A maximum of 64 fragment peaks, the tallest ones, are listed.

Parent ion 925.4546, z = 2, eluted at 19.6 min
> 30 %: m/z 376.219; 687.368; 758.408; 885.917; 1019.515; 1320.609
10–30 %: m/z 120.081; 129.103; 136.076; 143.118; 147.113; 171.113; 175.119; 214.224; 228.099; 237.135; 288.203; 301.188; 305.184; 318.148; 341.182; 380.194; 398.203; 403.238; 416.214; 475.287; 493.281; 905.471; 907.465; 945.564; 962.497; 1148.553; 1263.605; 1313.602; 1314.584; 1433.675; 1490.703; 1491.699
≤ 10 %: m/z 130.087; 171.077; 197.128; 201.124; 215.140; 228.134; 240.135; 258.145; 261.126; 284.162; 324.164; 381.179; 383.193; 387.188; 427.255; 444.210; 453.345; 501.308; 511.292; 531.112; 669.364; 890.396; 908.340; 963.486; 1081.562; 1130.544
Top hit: GLSTGLGDEGGFAPDVAGTK as its M+1 isotope (99%)
Modified residues: none
Molecular formula: C79H125N21O30
Share of listed intensity explained: 63%
Assignments:
- 147.11: y(1)
- 305.18: y(3)
- 376.22: y(4)
- 475.29: y(5)
- 687.37: y(7)
- 758.41: y(8)
- 905.47: y(9)
- 962.50: y(10)
- 1019.52: y(11)
- 1148.55: y(12)
- 1263.61: y(13)
- 1320.61: y(14)
- 1433.68: y(15)
- 1490.70: y(16)
- 171.11: b(2)
- 258.15: b(3)
- 416.21: b(5)
- 129.10: y(1)-H2O
- 130.09: y(1)-NH3
- 669.36: y(7)-H2O
- 1130.54: y(12)-H2O
- 240.14: b(3)-H2O
- 341.18: b(4)-H2O
- 398.20: b(5)-H2O
- 511.29: b(6)-H2O
- 143.12: a(2)
- 201.12: int(LS)
- 228.13: int(GLG)
- 383.19: int(APDV)
- 120.08: imm F
- 1491.70: y(16) isotope

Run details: The protease used was trypsin. Fragment spectra were generated by HCD and measured on Q Exactive HF.